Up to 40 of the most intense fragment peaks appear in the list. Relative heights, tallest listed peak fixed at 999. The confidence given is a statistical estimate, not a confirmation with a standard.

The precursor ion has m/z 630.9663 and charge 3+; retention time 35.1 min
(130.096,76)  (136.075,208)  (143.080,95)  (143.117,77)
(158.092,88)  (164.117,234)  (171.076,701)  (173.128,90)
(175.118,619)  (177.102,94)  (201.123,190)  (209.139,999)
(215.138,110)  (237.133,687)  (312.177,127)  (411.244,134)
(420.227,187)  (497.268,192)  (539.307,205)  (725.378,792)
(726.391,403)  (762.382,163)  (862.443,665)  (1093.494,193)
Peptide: HVEMTSLC(cam)AHWQVHR - confident, 99%
Modifications: carbamidomethylation on C8
Molecular formula: C81H123N27O22S2
Calculated mass: 1889.8777 Da
Precursor mass error: -0.4 ppm
Matched intensity: 65%
Source protein: Collagen alpha-1(XIV) chain (COL14A1, Q05707)
Location: 929-943
Organism: Homo sapiens
Ion assignments: 158.092 = y1-NH3; 173.128 = int SL-CO; 175.118 = y1; 201.123 = int SL; 209.139 = a2; 237.133 = b2; 312.177 = y2; 411.244 = y3; 539.307 = y4; 725.378 = y5; 862.443 = y6; 1093.494 = y8

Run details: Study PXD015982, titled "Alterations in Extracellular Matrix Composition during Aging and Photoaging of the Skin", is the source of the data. The analysed material came from Homo sapiens. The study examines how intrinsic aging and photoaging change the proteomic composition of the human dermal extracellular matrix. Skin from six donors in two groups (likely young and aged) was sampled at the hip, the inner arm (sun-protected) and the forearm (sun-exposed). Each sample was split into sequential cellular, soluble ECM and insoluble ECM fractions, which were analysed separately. Digestion of the proteins employed trypsin. Which instrument? LTQ Orbitrap Velos.